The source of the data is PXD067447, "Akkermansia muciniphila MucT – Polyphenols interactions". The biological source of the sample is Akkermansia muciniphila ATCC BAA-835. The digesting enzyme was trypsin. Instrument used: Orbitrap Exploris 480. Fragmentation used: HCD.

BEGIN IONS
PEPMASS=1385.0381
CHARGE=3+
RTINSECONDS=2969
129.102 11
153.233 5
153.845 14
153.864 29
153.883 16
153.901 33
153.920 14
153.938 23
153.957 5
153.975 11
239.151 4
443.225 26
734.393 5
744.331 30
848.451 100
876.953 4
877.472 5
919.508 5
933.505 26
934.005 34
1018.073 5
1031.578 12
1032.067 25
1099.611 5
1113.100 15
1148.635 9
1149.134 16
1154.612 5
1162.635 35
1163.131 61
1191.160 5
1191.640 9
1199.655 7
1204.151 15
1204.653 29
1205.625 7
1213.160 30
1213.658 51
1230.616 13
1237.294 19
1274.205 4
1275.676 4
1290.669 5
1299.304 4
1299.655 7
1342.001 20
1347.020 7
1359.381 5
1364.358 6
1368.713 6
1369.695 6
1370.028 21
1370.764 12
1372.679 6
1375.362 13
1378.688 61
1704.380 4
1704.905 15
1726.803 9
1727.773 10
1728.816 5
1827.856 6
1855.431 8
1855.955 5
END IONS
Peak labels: 1728.816: y17; 1855.955: y35++; 1299.655: y37+++ +AD; 443.225: b4; 744.331: b6 +WD; 734.393: b13++; 848.451: b15++ +LD; 876.953: b16++ +G; 933.505: b17++ +L; 1031.578: b19++ +PV; 1113.100: b20++ +Y; 1162.635: b21++ +V; 1213.160: b22++ +T; 129.102: y1-H2O; 239.151: b2-H2O; 1204.151: b22-H2O++; 1204.653: b22-NH3++; 934.005: b17++ 13C; 1163.131: b21++ 13C; 1213.658: b22++ 13C
Likeliest peptide: KQADWDAALRGVRLDGLPVYVTPGSCGLGTLSMFLNTCK - highly likely, 90%
Modified residues: none
Monoisotopic mass: 4152.0959 Da
Bond coverage: 11 of 38
Protein: Methylmalonyl-CoA mutase (Amuc_1984, B2UNS9)
Observed mass: 4152.092 Da
Stretches of unproven order: K1-Q2, A3-D4, W5-D6, A7-R13, L14-D15, P18-V19, P23-K39